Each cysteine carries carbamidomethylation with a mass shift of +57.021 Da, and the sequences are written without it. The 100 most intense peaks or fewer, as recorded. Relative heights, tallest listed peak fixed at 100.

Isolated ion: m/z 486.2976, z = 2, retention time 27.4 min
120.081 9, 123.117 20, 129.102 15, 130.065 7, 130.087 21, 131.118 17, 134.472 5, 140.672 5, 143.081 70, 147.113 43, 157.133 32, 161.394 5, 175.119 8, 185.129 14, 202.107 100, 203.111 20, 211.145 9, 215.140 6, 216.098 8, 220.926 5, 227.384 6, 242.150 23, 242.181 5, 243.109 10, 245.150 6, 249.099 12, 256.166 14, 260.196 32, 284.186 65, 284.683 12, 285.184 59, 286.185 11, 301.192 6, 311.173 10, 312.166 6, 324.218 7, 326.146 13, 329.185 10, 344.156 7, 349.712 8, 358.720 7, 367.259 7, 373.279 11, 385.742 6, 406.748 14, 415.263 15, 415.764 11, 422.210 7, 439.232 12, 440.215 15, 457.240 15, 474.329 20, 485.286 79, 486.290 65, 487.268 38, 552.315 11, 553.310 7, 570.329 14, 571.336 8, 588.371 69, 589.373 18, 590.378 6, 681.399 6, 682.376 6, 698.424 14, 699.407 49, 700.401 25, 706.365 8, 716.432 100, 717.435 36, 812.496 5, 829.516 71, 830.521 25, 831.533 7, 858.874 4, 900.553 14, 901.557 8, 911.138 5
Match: AALQNTILK
P(correct): 0.99
Not ruled out: none
Formula: C43H78N12O13; Theoretical neutral mass: 970.5811 Da; Intensity explained: 54%; Cleavages seen: 8 of 8; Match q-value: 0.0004; Observed mass: 970.581 Da; Residues whose order the peaks leave open: none
Fragment ions: y1-H2O (129.102), y1-NH3 (130.087), b2 (143.081), y1 (147.113), internal AL-CO (157.133), internal AL (185.129), internal TI (215.140), internal NT (216.098), internal LQ (242.150), internal QN (243.109), b3 (256.166), y2 (260.196), internal NTI-H2O (311.173), internal QNT-H2O (326.146), internal NTI (329.185), internal QNT (344.156), y6-H2O++ (349.712), y6++ (358.720), y3 (373.279), y7-NH3++ (406.748), y7++ (415.263), y7++ isotope (415.764), internal LQNT (457.240), y4 (474.329), y5 (588.371), y5 isotope (589.373), y5 2nd isotope (590.378), y6-H2O (698.424), y6-NH3 (699.407), y6 (716.432), y6 isotope (717.435), y7-NH3 (812.496), y7 (829.516), y7 isotope (830.521), y8 (900.553), y8 isotope (901.557)

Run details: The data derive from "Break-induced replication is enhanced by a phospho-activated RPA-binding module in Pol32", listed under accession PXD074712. The study covers Escherichia coli and Saccharomyces cerevisiae. Conditions of this sample: material: recombinant Trx-Pol32 RBM (aa 248-264) fusion protein expressed in E. coli; treatment: in vitro kinase reaction with TAP-tagged Cka2. The proteins underwent trypsin digestion. Setup: Orbitrap Exploris 480, HCD.